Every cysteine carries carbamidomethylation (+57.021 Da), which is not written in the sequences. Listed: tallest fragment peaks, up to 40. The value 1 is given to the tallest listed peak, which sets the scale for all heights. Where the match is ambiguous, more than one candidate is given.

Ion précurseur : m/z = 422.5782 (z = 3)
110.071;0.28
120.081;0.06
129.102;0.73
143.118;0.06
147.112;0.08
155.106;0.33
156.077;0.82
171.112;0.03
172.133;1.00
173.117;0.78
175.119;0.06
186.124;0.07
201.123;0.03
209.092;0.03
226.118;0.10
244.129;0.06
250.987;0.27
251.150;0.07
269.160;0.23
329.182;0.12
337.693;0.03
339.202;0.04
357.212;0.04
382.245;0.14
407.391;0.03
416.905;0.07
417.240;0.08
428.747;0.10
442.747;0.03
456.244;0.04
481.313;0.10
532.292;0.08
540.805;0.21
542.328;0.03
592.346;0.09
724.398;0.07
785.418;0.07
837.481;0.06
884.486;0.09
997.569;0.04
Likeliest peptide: GKDKLDQVIIH (99%)
Precursor error: -0.9 ppm
Explained intensity: 42%
Backbone bonds with an ion: 8 of 10
Organism: Homo sapiens
Order taken from the database: G1-K2, D3-K4
Identified fragments: 156.077 y1 | 269.160 y2 | 382.245 y3 | 481.313 y4 | 724.398 y6 | 837.481 y7 | 540.805 y9(2+) | 186.124 b2 | 542.328 b5 | 329.182 b6(2+) | 785.418 b7 | 884.486 b8 | 442.747 b8(2+) | 997.569 b9 | 251.150 y2-H2O | 592.346 y5-NH3 | 532.292 y9-NH3(2+) | 416.905 parent-NH3(3+) | 357.212 DKL internal | 456.244 LDQV internal | 110.071 imm H | 417.240 parent-NH3(3+) M+1

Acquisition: organism=Homo sapiens. The peptide ions were fragmented by HCD.